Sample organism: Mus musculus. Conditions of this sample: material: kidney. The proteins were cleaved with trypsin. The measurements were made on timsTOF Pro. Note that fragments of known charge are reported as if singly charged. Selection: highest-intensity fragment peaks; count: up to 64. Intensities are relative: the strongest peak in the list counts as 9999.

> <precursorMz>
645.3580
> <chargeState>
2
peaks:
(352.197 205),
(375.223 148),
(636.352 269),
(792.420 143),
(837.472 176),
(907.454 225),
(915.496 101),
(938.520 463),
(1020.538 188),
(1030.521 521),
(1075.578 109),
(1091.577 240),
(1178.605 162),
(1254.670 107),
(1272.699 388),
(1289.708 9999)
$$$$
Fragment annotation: 375.223 y3; 837.472 y7; 938.520 y8; 1075.578 y9; 352.197 b2; 915.496 b7; 1030.521 b8; 636.352 precursor-H2O++; 1289.708 precursor
Potential peptides:
1. K(+86.04)HTLSYVDIK [tentative]